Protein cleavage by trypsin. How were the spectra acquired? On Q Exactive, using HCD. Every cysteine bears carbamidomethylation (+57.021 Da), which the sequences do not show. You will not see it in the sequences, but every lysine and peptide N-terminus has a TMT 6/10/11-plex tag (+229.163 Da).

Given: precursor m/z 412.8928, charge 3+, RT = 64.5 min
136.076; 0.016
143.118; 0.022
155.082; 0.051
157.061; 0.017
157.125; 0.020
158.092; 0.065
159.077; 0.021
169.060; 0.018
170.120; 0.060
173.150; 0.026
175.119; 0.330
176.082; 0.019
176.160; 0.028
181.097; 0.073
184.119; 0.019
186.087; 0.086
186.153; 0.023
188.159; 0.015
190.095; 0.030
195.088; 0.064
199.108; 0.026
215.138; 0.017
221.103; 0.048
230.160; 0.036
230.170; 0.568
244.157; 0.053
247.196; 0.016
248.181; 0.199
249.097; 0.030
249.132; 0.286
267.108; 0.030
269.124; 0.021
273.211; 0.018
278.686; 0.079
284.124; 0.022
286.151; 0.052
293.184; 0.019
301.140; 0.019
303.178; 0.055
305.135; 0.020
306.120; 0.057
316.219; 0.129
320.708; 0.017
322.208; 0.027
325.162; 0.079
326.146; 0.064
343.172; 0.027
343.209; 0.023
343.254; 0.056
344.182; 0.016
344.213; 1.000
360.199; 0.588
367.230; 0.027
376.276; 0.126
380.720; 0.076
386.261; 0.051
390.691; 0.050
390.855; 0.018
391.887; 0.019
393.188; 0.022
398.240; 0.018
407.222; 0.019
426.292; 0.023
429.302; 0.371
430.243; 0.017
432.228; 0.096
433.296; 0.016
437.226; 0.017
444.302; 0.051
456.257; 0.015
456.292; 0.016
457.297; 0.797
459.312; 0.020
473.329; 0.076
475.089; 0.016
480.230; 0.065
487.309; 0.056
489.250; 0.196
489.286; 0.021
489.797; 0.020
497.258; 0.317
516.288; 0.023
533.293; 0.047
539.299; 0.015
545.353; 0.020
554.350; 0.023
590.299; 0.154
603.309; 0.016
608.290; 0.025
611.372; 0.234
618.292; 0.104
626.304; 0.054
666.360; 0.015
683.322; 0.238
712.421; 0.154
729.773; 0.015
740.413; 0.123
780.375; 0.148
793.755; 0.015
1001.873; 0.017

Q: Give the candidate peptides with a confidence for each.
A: NLPGEHGQR (very strong)

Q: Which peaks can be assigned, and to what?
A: 175.119 -> y1, 303.178 -> y2, 360.199 -> y3, 497.258 -> y4, 249.132 -> y4++, 626.304 -> y5, 683.322 -> y6, 780.375 -> y7, 390.691 -> y7++, 344.213 -> b1, 457.297 -> b2, 554.350 -> b3, 611.372 -> b4, 740.413 -> b5, 158.092 -> y1-NH3, 286.151 -> y2-NH3, 343.172 -> y3-NH3, 480.230 -> y4-NH3, 608.290 -> y5-H2O, 316.219 -> a1, 429.302 -> a2, 712.421 -> a5, 407.222 -> parent-NH3+++, 155.082 -> int. PG, 186.087 -> int. GQ, 195.088 -> int. HG, 249.097 -> int. EH-H2O, 267.108 -> int. EH, 284.124 -> int. PGE, 230.170 -> whole tag

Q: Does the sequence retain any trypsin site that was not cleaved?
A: Missed sites: 0.